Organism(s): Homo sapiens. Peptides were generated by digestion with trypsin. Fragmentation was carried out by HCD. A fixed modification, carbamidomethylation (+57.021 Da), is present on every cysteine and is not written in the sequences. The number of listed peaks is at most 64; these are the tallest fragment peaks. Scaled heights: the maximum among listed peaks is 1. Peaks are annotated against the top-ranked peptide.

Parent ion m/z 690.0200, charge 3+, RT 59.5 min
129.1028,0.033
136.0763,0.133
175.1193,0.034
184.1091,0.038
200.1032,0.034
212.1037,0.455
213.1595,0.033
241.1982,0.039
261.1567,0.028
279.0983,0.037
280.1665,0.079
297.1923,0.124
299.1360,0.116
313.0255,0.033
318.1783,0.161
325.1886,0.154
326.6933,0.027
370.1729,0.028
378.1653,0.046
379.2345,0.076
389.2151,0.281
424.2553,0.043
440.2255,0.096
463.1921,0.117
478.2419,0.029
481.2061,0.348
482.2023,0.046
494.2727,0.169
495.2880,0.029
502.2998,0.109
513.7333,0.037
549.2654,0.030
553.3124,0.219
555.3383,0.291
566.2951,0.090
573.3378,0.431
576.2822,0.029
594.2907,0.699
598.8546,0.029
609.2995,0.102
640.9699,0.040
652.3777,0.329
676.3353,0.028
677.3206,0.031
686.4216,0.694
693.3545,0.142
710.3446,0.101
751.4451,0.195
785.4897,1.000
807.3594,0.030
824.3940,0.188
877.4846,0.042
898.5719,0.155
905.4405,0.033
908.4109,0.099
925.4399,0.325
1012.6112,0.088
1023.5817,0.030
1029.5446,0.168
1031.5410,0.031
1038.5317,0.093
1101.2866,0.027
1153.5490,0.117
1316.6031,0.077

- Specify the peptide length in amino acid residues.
  Residue count: 19.

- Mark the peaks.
  925.4399 → y8
824.3940 → y7
494.2727 → y4
136.0763 → immonium Y
1153.5490 → y10
299.1360 → b3
609.2995 → y5
710.3446 → y6
908.4109 → y8-NH3
1038.5317 → y9
1316.6031 → y11
175.1193 → y1
807.3594 → y7-NH3
370.1729 → b4

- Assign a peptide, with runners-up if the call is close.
  [Acetyl]-GAQAAIVVYDITNTDTFAR
P(correct): 0.99